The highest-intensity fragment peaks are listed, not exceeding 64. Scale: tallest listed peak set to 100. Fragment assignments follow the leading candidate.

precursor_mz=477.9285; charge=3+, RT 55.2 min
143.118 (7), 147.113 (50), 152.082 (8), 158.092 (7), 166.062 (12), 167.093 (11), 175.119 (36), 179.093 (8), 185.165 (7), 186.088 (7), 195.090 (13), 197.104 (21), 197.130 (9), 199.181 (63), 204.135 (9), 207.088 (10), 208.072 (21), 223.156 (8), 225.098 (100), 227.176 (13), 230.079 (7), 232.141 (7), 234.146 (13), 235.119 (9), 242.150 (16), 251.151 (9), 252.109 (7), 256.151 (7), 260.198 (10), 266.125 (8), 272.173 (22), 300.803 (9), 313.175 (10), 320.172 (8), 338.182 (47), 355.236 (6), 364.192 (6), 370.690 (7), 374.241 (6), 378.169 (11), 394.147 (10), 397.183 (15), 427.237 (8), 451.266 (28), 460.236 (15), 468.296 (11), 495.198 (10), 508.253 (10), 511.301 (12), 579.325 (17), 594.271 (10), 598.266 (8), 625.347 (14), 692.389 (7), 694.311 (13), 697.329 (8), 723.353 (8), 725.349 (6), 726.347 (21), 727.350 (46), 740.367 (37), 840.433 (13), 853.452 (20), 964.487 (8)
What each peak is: y1 at 147.113 | y3 at 374.241 | y4 at 511.301 | y4^2 at 256.151 | y5 at 625.347 | y5^2 at 313.175 | y6 at 740.367 | y6^2 at 370.690 | y7 at 853.452 | b2 at 225.098 | b3 at 338.182 | b4 at 451.266 | b5 at 579.325 | y8-NH3 at 964.487 | b2-H2O at 207.088 | b3-H2O at 320.172 | a2 at 197.104 | internal-LL-CO at 199.181 | internal-HL-CO at 223.156 | internal-LL at 227.176 | internal-N[+0.9840]N at 230.079 | internal-LQ at 242.150 | internal-HL at 251.151 | internal-NH at 252.109 | internal-HQ at 266.125 | internal-LLQ at 355.236 | internal-N[+0.9840]NHQ at 495.198
Suggested sequence: SHLLQLN[+0.9840]NHQVK - 98%
Mods: deamidation on N7
Molecular formula: C62H102N20O19
Calculated monoisotopic mass: 1430.7630 Da
Observed mass: 1430.764 Da
Order not fixed by the main ion series: S1-H2, Q10-V11

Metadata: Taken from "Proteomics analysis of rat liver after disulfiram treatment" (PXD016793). The biological source of the sample is Rattus norvegicus. Sample details: strain: Sprague-Dawley; material: liver; treatment: disulfiram; dose: 100 mg/kg body weight; medium: standard diet; time: 12 weeks. Digestion: trypsin. Data were collected with HCD fragmentation on Q Exactive.